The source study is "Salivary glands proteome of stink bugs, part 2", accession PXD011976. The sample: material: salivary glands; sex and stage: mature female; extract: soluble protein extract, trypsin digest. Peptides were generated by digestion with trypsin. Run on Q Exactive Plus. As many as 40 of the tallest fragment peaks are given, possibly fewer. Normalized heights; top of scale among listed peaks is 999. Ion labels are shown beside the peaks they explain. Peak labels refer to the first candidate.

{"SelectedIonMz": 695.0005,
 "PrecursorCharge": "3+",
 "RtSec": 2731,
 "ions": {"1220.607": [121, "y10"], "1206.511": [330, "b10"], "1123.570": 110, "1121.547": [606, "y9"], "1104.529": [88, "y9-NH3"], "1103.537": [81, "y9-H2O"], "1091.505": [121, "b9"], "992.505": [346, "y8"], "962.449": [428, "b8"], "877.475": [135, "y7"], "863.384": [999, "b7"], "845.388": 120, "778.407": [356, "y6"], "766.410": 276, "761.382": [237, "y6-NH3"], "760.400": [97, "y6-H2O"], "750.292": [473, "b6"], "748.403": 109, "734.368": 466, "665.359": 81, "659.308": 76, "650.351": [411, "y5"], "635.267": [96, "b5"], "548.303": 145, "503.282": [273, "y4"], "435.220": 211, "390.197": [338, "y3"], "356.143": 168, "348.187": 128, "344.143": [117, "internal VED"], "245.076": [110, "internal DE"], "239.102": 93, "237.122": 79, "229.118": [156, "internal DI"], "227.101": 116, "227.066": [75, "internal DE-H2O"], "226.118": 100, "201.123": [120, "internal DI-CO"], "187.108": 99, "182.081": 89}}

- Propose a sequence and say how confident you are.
  * KFDDEDIVEDVQFLNEK	secure

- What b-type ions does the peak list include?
  b5, b6, b7, b8, b9 and b10.

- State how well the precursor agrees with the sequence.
  theoretical_mz=695.0004; error=+0.2 ppm.

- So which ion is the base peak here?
  The ion observed at m/z 863.384 is b7. It represents the first 7 residues (KFDDEDI), charge 1+.